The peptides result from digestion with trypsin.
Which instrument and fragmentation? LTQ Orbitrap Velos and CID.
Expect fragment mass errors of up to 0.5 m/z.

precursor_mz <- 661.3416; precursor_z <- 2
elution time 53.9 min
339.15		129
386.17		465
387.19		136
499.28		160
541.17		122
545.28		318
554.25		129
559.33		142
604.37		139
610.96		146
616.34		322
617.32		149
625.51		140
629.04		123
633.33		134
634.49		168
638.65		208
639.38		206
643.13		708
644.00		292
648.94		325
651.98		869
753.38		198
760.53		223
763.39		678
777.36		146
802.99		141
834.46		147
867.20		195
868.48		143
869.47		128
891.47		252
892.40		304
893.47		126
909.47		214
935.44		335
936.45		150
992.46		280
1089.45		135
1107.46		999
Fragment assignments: 616.34 y5, 763.39 y6, 891.47 y7, 992.46 y8, 1107.46 y9, 554.25 y9++, 610.96 y10++, 559.33 b5, 935.44 b8, 541.17 b5-H2O, 651.98 prec-H2O++, 617.32 y5 isotope, 936.45 b8 isotope
Candidate: TIDTQFNDLVR
Est. probability: 99%
Mass error: +1.0 ppm
Intensity explained: 44%
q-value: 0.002
Measured neutral mass: 1320.669 Da
Order taken from the database: N7-D8, L9-R11